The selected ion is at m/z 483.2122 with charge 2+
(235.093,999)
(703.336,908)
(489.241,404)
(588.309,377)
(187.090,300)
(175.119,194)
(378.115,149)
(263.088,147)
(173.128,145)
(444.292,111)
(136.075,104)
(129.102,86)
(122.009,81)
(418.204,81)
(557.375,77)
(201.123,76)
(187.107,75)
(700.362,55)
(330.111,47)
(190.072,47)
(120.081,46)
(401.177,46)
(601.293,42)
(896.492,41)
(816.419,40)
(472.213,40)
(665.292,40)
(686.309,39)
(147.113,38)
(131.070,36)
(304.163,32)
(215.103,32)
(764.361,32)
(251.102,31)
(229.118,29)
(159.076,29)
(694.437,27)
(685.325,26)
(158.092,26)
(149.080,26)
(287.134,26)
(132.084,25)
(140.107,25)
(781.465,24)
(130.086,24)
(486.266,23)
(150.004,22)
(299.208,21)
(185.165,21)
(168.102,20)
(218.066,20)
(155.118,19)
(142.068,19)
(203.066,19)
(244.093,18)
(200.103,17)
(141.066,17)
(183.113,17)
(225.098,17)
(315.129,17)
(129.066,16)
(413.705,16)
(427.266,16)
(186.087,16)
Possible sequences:
- C[Methylthio]LDVANER (99%)
Matched intensity: 69% | Backbone bonds with an ion: 7 of 7 | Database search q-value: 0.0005 | Observed mass: 964.410 Da | Order not fixed by the main ion series: none
Marked peaks:
(235.093,999) "a2"
(703.336,908) "y6"
(489.241,404) "y4"
(588.309,377) "y5"
(187.090,300) "unknown"
(175.119,194) "y1"
(378.115,149) "b3"
(263.088,147) "b2"
(173.128,145) "unknown"
(444.292,111) "unknown"
(136.075,104) "unknown"
(129.102,86) "unknown"
(122.009,81) "a1"
(418.204,81) "y3"
(557.375,77) "unknown"
(201.123,76) "int(LD-CO)"
(187.107,75) "int(DV-CO)"
(700.362,55) "unknown"
(330.111,47) "unknown"
(190.072,47) "unknown"
(120.081,46) "unknown"
(401.177,46) "y3-NH3"
(601.293,42) "unknown"
(896.492,41) "unknown"
(816.419,40) "y7"
(472.213,40) "y4-NH3"
(665.292,40) "unknown"
(686.309,39) "y6-NH3"
(147.113,38) "unknown"
(131.070,36) "unknown"
(304.163,32) "y2"
(215.103,32) "int(DV)"
(764.361,32) "unknown"
(251.102,31) "unknown"
(229.118,29) "int(LD)"
(159.076,29) "unknown"
(694.437,27) "unknown"
(685.325,26) "y6-H2O"
(158.092,26) "y1-NH3"
(149.080,26) "unknown"
(287.134,26) "y2-NH3"
(132.084,25) "unknown"
(140.107,25) "unknown"
(781.465,24) "unknown"
(130.086,24) "unknown"
(486.266,23) "unknown"
(150.004,22) "unknown"
(299.208,21) "unknown"
(185.165,21) "unknown"
(168.102,20) "unknown"
(218.066,20) "unknown"
(155.118,19) "unknown"
(142.068,19) "unknown"
(203.066,19) "unknown"
(244.093,18) "int(NE)"
(200.103,17) "unknown"
(141.066,17) "unknown"
(183.113,17) "unknown"
(225.098,17) "unknown"
(315.129,17) "int(ANE)"
(129.066,16) "unknown"
(413.705,16) "unknown"
(427.266,16) "unknown"
(186.087,16) "int(AN)"

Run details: In terms of species, the sample is from Marchantia polymorpha. Digestion of the proteins employed trypsin. Acquisition details: instrument Orbitrap Exploris 480, fragmentation HCD.